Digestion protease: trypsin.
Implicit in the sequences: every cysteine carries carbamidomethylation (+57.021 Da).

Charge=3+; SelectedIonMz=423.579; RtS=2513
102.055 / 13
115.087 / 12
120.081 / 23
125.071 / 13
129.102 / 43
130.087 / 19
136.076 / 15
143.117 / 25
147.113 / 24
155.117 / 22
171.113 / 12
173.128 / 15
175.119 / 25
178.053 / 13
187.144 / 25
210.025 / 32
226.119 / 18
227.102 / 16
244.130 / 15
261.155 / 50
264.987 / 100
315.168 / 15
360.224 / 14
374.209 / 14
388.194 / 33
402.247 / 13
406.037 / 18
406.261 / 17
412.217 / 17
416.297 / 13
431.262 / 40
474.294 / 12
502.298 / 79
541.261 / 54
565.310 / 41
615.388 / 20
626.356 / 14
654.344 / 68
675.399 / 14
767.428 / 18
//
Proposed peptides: {"KGEPELLAAVNK": 0.99}
Mods: none
Neutral mass: 1267.715 Da
Fragment annotation: 502.298 y5, 654.344 b6, 541.261 b5, 261.155 y2, 129.102 y1-H2O, 431.262 y4, 143.117 internal-AV-CO, 147.113 y1, 615.388 y6, 130.087 y1-NH3, 767.428 b7, 412.217 b4, 227.102 internal-EP, 315.168 b3, 244.130 y2-NH3, 360.224 y3, 102.055 E immonium, 171.113 internal-AV